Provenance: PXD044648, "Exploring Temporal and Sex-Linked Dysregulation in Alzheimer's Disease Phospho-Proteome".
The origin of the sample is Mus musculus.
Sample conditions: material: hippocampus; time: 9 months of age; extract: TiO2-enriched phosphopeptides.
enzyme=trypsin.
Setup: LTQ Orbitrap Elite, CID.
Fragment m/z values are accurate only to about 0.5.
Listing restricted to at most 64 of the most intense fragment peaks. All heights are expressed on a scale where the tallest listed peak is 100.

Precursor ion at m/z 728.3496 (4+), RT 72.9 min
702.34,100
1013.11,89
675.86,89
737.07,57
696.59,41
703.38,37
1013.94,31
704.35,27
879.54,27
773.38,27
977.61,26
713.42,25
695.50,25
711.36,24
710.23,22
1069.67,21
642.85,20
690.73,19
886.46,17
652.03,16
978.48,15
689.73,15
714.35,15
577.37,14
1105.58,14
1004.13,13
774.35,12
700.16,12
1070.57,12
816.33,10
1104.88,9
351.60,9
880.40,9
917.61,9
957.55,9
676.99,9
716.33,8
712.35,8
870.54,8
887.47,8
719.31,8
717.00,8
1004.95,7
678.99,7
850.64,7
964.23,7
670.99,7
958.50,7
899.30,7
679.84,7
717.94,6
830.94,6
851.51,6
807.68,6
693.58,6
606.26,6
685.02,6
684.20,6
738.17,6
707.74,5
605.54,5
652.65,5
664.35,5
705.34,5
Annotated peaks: y6 at 702.34; y7 at 773.38; y8 at 886.46; y9 at 957.55; y14++ at 689.73; b18++ at 977.61; b19++ at 1013.11; b20++ at 1069.67; b19-H3PO4++ at 964.23; b19-H2O++ at 1004.13; y11++ or b10++ at 577.37; b16++ or y17++ at 879.54; b22-H3PO4++ or b21++ at 1104.88; y6 isotope at 703.38; y7 isotope at 774.35; y8 isotope at 887.47
Best match: SEEETS(+79.97)PLVTHQNPAGPVAIAPELESK
Confidence: 60%
Competing matches: S(+79.97)EEETSPLVTHQNPAGPVAIAPELESK, probability 20%; SEEET(+79.97)SPLVTHQNPAGPVAIAPELESK, probability 10%
The doubt is over which residue is modified.
Source protein: Neutral amino acid transporter A (Slc1a4, O35874)
Location: 502-528
Protein's organism: Mus musculus
Observed mass: 2909.369 Da